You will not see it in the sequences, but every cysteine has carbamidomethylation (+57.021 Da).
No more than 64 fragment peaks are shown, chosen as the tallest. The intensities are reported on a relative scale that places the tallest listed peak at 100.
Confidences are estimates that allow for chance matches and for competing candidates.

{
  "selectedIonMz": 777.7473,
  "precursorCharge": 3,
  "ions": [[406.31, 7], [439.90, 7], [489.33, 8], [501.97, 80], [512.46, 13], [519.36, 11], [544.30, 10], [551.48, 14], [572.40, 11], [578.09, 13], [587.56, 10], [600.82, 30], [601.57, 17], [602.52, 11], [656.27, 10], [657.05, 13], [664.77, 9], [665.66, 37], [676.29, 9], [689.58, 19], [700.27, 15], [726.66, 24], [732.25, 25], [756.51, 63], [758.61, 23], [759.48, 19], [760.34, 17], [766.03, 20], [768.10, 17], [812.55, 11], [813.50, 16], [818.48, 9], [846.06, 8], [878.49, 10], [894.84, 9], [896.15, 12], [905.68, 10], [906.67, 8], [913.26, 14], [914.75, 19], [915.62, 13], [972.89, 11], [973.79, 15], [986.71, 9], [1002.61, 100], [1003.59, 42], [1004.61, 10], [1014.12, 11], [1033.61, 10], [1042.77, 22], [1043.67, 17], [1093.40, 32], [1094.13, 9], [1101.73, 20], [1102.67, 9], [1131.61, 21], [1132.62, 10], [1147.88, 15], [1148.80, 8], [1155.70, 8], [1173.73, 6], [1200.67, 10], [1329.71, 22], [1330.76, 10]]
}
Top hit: [Carbamyl]-TLTGKTITLEVEPSDTIENVK 0.75 or TLTGK[Carbamyl]TITLEVEPSDTIENVK 0.10 or something unlisted 0.15
Measured neutral mass: 2330.220 Da
Peak labels (best match): y(4) 489.33; y(9)++ 501.97; b(5) 544.30; b(10)++ 551.48; b(11)++ 600.82; b(12)++ 665.66; b(7) 758.61; y(7) 818.48; y(16)++ 894.84; y(8) 905.68; b(17)-H2O++ 913.26; b(18)++ 986.71; y(9) 1002.61; y(9) iso1 1003.59; b(20)++ 1093.40; y(20)++ 1094.13; b(10) 1101.73; b(10) iso1 1102.67; y(10) 1131.61; y(10) iso1 1132.62; b(11) 1200.67

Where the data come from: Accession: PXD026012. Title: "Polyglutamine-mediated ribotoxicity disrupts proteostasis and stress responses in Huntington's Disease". The study's record names Homo sapiens and Mus musculus. The peptides come from proteins digested with trypsin. Fragment tolerance: 0.5 m/z.